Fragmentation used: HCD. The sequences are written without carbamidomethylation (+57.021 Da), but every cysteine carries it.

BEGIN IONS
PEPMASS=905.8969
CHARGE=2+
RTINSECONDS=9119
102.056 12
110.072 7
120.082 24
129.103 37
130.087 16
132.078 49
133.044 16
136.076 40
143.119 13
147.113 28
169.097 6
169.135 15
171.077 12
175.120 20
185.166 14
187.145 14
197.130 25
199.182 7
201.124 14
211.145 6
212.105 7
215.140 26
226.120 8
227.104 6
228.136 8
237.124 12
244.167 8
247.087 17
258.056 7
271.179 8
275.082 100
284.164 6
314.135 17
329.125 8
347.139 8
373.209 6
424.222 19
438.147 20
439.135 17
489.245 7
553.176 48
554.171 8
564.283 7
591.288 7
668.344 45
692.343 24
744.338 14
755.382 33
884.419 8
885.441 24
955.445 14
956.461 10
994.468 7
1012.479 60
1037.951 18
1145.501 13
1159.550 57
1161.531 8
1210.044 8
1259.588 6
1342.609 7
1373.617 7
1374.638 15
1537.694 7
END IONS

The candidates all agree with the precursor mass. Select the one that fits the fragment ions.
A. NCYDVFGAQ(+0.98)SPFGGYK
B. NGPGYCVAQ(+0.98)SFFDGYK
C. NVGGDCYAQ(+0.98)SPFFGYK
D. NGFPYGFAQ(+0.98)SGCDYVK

A, that is, NCYDVFGAQ(+0.98)SPFGGYK.

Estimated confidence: 99%
Fragment ions:
275.082	b(2)
1012.479	y(10)
1159.550	y(11)
553.176	b(4)
668.344	y(6)
136.076	immonium Y
129.103	y(1)-18
755.382	y(7)
147.113	y(1)
120.082	immonium F
438.147	b(3)
424.222	y(4)
314.135	Q(+0.98)SP internal
247.087	a(2)
133.044	immonium C(cam)
130.087	y(1)-17
884.419	y(8)
258.056	b(2)-17
994.468	y(10)-18